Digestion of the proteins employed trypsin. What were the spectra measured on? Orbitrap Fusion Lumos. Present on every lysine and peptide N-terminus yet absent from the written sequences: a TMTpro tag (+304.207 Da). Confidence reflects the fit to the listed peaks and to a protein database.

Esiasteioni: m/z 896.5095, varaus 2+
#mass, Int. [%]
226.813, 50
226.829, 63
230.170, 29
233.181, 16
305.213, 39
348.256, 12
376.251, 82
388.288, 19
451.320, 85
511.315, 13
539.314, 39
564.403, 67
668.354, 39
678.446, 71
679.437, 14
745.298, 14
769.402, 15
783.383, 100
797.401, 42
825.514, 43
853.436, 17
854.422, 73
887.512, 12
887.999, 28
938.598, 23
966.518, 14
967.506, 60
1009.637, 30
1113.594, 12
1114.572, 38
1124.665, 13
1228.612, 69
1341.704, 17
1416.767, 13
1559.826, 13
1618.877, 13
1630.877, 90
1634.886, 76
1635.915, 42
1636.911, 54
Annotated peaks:
mz,ion
305.213,whole tag
348.256,a1
376.251,b1
451.320,y1
511.315,a2
539.314,b2
564.403,y2
668.354,b3
678.446,y3
783.383,b4
825.514,y4
854.422,b5
887.512,p-H2O 2+
887.999,p-NH3 2+
938.598,y5
967.506,b6
1009.637,y6
1114.572,b7
1124.665,y7
1228.612,b8
1341.704,b9
1416.767,y9
Likeliest peptide: AYEN(deam)ALFNLK
Confidence: 99%
Mods: deamidation on N4; Formula: C71[13C]14H132N14[15N]4O23; Error: -1.1 ppm; Share of listed intensity explained: 62%; Bonds covered: 9 of 9; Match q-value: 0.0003; Source protein: Large ribosomal subunit protein bL25 (rplY, Q6MJR4); Location: 55-64